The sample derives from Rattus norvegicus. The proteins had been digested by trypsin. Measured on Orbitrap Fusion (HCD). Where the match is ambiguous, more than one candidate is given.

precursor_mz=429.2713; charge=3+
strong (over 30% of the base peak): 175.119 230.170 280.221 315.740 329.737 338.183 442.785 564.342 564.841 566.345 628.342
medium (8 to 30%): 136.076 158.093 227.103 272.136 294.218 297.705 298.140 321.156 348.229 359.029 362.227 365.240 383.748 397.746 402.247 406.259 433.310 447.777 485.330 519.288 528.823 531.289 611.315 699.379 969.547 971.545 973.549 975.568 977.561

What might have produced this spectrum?
(tmt)-K(tmt)APEINR
Posterior probability: 99%

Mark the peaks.
mz,ion
175.119,y1
402.247,y3
531.289,y4
628.342,y5
699.379,y6
294.218,b1++
329.737,b2++
442.785,b4++
158.093,y1-NH3
272.136,y2-NH3
611.315,y5-NH3
298.140,internal APE
230.170,intact tag

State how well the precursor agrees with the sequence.
Calculated m/z: 429.2713; error: +0.1 ppm.

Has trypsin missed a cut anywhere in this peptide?
Uncut after K1; total 1.